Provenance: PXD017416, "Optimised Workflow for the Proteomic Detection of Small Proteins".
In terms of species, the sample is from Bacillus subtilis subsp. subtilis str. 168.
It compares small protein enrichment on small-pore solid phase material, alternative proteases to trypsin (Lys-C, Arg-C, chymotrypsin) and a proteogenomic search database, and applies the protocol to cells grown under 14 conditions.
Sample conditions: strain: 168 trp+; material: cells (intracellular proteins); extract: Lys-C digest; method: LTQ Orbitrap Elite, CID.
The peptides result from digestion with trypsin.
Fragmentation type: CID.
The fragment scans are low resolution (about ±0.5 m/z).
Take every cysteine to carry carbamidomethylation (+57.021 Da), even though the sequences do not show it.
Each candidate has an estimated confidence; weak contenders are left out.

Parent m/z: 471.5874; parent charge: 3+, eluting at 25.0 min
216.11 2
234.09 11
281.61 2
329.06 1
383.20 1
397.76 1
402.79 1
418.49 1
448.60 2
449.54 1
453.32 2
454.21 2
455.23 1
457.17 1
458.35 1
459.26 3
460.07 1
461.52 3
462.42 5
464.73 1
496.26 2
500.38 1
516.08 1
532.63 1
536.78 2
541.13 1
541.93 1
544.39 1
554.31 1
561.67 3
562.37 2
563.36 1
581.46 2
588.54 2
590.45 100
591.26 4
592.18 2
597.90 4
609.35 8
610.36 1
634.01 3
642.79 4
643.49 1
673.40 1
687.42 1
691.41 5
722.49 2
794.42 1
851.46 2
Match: (-17.03)-QRDLLIEGRDSK
Confidence: 0.99
Mods: cyclisation to pyroglutamate on the N-terminus | Molecular formula: C59H101N19O21 | Error: -1.1 ppm | Intensity explained: 68% | Protein match: Glutamate synthase [NADPH] small chain (gltB, O34399) | Order not fixed by the main ion series: Q1-L4, G8-D10
Identified fragments: 234.09 -> y2; 562.37 -> y5; 691.41 -> y6; 459.26 -> y8++; 496.26 -> b4; 609.35 -> b5; 722.49 -> b6; 590.45 -> b10++; 634.01 -> b11++; 216.11 -> y2-H2O; 610.36 -> b5 M+1